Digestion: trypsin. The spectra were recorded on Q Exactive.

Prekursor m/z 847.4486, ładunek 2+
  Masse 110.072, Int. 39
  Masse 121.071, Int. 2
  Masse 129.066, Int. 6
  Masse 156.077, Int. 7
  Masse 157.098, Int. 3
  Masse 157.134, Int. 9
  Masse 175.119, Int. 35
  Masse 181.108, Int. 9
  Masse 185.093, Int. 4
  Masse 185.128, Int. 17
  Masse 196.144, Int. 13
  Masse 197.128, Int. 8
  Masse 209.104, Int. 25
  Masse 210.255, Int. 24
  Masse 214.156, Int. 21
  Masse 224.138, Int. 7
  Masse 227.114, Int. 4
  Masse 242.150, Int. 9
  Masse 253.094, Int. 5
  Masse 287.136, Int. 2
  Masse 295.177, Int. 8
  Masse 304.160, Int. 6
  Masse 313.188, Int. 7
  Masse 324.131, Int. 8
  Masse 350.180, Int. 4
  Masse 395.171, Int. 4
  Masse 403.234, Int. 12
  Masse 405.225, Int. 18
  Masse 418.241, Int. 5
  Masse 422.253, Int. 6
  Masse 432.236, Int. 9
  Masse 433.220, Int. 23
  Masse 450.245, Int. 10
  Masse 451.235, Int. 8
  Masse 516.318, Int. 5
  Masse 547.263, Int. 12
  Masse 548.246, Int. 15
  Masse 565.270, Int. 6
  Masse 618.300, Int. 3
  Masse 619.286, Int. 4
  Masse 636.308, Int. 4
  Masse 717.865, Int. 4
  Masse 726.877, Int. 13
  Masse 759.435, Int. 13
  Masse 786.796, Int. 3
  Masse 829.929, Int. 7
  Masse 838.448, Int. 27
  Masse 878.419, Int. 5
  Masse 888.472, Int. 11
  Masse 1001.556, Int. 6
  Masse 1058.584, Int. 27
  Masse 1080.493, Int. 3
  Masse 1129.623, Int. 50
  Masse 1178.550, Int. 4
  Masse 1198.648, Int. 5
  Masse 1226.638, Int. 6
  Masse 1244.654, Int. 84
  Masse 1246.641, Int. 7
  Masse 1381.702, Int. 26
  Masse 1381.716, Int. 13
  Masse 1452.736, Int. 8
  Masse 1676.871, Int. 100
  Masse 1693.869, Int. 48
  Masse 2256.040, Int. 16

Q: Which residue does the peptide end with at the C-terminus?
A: Arginine [R].

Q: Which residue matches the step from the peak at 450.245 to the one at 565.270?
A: The residue matching the gap of 115.025 is asparagine (N) with deamidation, residue mass 115.027.

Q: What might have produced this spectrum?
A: QIAHN(deam)AGLEGSVIVER (firm)

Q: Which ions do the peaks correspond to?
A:
imm. H 110.072
internal-AG 129.066
internal-IA-CO 157.134
y_1+ 175.119
internal-AH-CO 181.108
internal-IA 185.128
internal-AH 209.104
a_2+ 214.156
b_2-H2O+ 224.138
b_2+ 242.150
internal-HN(deam) 253.094
y_2-NH3+ 287.136
b_3-H2O+ 295.177
y_2+ 304.160
b_3+ 313.188
internal-AHN(deam) 324.131
y_3+ 403.234
a_4+ 422.253
b_4-H2O+ 432.236
b_4-NH3+ 433.220
b_4+ 450.245
y_4+ 516.318
b_5-H2O+ 547.263
b_5-NH3+ 548.246
b_5+ 565.270
b_6-H2O+ 618.300
b_6-NH3+ 619.286
b_6+ 636.308
y_14-H2O++ 717.865
y_14++ 726.877
y_7+ 759.435
p-H2O++ 838.448
y_8+ 888.472
y_9+ 1001.556
y_10+ 1058.584
y_11+ 1129.623
y_12-H2O+ 1226.638
y_12+ 1244.654
y_13+ 1381.702
y_14+ 1452.736